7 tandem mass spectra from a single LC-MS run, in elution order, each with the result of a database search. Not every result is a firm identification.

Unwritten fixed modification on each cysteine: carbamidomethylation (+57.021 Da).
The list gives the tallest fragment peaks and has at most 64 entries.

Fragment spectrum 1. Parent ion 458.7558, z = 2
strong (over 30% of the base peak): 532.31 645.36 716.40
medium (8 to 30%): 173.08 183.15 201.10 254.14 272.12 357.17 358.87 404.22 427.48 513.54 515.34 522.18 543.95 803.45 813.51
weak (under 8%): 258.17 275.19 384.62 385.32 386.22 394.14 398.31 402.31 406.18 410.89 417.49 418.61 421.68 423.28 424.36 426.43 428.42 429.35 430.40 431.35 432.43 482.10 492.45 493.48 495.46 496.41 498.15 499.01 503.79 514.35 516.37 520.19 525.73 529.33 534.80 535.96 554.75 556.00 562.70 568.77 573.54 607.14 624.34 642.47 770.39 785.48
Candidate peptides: {"LSALQEQK": 0.99}
Precursor mass error: -6.0 ppm
Intensity explained: 55%
Annotated peaks: [(173.08, "a2"), (183.15, "b2-H2O"), (201.10, "b2"), (254.14, "b3-H2O"), (272.12, "b3"), (275.19, "y2"), (358.87, "y6 2+"), (385.32, "b4"), (386.22, "y3-H2O"), (404.22, "y3"), (515.34, "y4-NH3"), (516.37, "y4-NH3 iso1"), (532.31, "y4"), (624.34, "b6-H2O"), (642.47, "b6"), (645.36, "y5"), (716.40, "y6"), (770.39, "b7"), (785.48, "y7-H2O"), (803.45, "y7")]

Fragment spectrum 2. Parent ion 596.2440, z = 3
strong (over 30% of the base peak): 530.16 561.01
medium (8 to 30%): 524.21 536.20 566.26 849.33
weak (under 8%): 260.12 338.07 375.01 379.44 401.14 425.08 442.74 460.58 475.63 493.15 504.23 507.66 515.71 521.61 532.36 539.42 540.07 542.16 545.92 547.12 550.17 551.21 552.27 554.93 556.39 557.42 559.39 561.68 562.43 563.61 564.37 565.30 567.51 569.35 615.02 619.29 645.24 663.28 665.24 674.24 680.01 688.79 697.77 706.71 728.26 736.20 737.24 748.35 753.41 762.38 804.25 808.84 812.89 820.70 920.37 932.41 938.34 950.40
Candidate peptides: {"GSTESCNTTTEDEDLK": 0.90}
Precursor mass error: -6.1 ppm
Intensity explained: 14%
Annotated peaks: [(260.12, "y2"), (460.58, "b9-H2O 2+"), (475.63, "y8 2+"), (504.23, "y4"), (619.29, "y5"), (736.20, "b7"), (748.35, "y6"), (849.33, "y7"), (932.41, "y8-H2O"), (950.40, "y8")]

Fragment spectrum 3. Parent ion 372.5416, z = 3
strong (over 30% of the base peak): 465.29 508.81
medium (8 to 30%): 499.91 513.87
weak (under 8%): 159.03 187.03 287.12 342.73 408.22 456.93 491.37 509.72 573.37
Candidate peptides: {"VSNLEERLR": 0.99}
Precursor mass error: -5.8 ppm
Intensity explained: 91%
Annotated peaks: [(159.03, "a2"), (187.03, "b2"), (287.12, "y4 2+"), (408.22, "y6 2+"), (465.29, "y7 2+"), (499.91, "y8-H2O 2+"), (508.81, "y8 2+"), (573.37, "y4")]

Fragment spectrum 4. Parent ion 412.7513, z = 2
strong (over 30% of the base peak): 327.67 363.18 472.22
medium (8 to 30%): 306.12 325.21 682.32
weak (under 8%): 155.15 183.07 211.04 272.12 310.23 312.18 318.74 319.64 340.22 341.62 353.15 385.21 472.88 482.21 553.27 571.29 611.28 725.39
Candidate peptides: {"TAVAPLPR": 0.70, "TVAPALPR": 0.20}
Another sequence also explains some of the peaks.
Annotated peaks for the first candidate: [(325.21, "b4-H2O"), (385.21, "y3")]

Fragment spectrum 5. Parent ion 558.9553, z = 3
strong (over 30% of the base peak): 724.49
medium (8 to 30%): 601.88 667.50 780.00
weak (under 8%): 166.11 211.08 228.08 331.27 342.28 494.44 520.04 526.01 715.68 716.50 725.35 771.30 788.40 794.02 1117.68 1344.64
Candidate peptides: {"VQNMSQSIEVLDRR": 0.90}
Precursor mass error: -4.7 ppm
Intensity explained: 85%
Annotated peaks: [(228.08, "b2"), (331.27, "y2"), (342.28, "b3"), (520.04, "y13-H2O 3+"), (526.01, "y13 3+"), (601.88, "y10 2+"), (667.50, "y11 2+"), (724.49, "y12 2+"), (788.40, "y13 2+"), (1344.64, "b12")]

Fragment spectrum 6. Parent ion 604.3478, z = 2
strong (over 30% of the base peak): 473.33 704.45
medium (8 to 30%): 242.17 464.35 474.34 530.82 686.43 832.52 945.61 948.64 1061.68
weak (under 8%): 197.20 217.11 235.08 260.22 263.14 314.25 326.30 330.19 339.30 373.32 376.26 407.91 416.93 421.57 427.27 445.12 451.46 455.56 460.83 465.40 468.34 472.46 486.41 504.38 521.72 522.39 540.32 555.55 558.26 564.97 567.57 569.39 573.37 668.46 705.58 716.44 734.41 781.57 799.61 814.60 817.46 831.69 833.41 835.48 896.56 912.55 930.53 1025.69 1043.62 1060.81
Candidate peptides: {"FDLKTETILK": 0.99}
Precursor mass error: -4.1 ppm
Intensity explained: 83%
Annotated peaks: [(242.17, "y2-H2O"), (260.22, "y2"), (263.14, "b2"), (373.32, "y3"), (376.26, "b3"), (407.91, "y7-H2O 2+"), (416.93, "y7 2+"), (464.35, "y8-H2O 2+"), (473.33, "y8 2+"), (474.34, "y4"), (486.41, "b4-H2O"), (504.38, "b4"), (530.82, "y9 2+"), (686.43, "y6-H2O"), (704.45, "y6"), (705.58, "y6 iso1"), (734.41, "b6"), (814.60, "y7-H2O"), (832.52, "y7"), (833.41, "y7 iso1"), (835.48, "b7"), (930.53, "b8-H2O"), (945.61, "y8"), (948.64, "b8"), (1061.68, "b9")]

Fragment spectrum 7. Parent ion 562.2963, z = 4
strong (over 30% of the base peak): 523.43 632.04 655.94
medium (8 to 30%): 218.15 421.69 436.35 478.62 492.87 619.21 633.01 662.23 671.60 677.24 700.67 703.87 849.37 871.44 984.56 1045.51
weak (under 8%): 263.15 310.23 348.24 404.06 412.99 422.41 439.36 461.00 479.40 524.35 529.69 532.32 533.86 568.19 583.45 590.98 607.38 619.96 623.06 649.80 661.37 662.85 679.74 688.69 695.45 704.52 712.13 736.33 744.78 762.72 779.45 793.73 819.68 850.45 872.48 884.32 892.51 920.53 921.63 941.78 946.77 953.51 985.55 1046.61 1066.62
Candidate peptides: {"M[Oxidation]DELRPLIPVLEEYKADAK": 0.99}
Precursor mass error: -4.6 ppm
Intensity explained: 61%
Annotated peaks: [(218.15, "y2"), (263.15, "b2"), (421.69, "y11 3+"), (436.35, "b7 2+"), (492.87, "b8 2+"), (523.43, "y14-H2O 3+"), (532.32, "y5"), (533.86, "y9 2+"), (583.45, "y10 2+"), (590.98, "b10 2+"), (619.21, "y16 3+"), (632.04, "y11 2+"), (661.37, "b5"), (662.23, "y17 3+"), (677.24, "b17 3+ or y6-H2O"), (695.45, "y6"), (700.67, "y18 3+ or b18 3+"), (712.13, "b12 2+"), (849.37, "b14-H2O 2+ or b14-NH3 2+"), (871.44, "b7"), (872.48, "b7 iso1"), (953.51, "y8"), (984.56, "b8"), (985.55, "b8 iso1"), (1066.62, "y9")]

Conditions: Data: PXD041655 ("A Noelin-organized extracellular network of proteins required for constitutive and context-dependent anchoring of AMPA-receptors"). The study covers Mus musculus and Rattus norvegicus. Recorded for this sample: method: Orbitrap Elite, nanoLC-MS/MS, CID top-10, positive; genotype: wild type; treatment: affinity purification with anti-His-tag antibody. Protease used: trypsin. Fragmentation technique: CID. Fragments were measured at unit resolution, so match them within 0.5 m/z.